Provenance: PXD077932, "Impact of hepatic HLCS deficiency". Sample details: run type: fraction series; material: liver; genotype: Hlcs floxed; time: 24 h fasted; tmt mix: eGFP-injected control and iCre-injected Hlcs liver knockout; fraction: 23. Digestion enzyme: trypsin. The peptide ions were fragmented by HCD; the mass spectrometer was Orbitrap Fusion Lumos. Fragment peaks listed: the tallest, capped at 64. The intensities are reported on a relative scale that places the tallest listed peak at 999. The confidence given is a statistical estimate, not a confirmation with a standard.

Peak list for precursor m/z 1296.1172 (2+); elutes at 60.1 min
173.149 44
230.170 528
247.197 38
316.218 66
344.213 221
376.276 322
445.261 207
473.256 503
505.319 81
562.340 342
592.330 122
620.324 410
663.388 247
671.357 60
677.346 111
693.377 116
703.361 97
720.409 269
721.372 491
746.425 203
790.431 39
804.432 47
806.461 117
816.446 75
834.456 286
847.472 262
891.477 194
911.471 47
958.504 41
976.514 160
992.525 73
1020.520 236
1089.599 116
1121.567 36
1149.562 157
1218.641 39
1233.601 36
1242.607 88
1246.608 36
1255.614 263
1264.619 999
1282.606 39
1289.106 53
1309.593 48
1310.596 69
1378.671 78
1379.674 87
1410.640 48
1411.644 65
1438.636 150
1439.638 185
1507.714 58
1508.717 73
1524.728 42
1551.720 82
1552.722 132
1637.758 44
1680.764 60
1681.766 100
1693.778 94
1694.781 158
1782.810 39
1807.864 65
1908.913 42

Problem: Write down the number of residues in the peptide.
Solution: 18 amino acid residues.

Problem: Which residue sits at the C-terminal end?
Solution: K, that is, lysine.

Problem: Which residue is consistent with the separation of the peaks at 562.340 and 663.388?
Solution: The interval measures 101.048 and matches threonine (T), residue mass 101.048.

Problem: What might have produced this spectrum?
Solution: [TMT6plex]-NEFTLGEEC[Carbamidomethyl]ELETM[Oxidation]TGEK[TMT6plex] (confident, 99%)

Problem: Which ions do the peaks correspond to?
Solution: [(1264.619, "y9-H2O"), (230.170, "whole tag"), (473.256, "b2"), (721.372, "b4"), (620.324, "b3"), (562.340, "y3"), (376.276, "y1"), (834.456, "b5"), (847.472, "y6-CH4SO"), (663.388, "y4"), (1020.520, "b7"), (344.213, "b1"), (445.261, "a2"), (746.425, "y5-CH4SO"), (891.477, "b6"), (1439.638, "b10 isotope"), (976.514, "y7-CH4SO"), (1694.781, "y13-CH4SO isotope"), (1149.562, "b8"), (1438.636, "b10"), (1552.722, "b11 isotope"), (592.330, "a3"), (806.461, "a5"), (693.377, "a4"), (1089.599, "y8-CH4SO"), (1681.766, "b12 isotope"), (703.361, "b4-H2O"), (1693.778, "y13-CH4SO"), (1379.674, "y10-CH4SO isotope"), (1551.720, "b11"), (505.319, "y2"), (1378.671, "y10-CH4SO"), (816.446, "b5-H2O"), (1508.717, "y11-CH4SO isotope"), (992.525, "a7"), (1310.596, "b9 isotope"), (316.218, "a1"), (1411.644, "a10 isotope"), (1680.764, "b12"), (1507.714, "y11-CH4SO"), (1309.593, "b9"), (1410.640, "a10"), (911.471, "y6"), (1218.641, "y9-CH4SO"), (1121.567, "a8")]

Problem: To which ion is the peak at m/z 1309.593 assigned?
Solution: The ion b9 accounts for m/z 1309.593: the first 9 residues (NEFTLGEEC), charge 1+.

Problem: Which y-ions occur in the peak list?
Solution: y1, y2, y3, y4 and y6.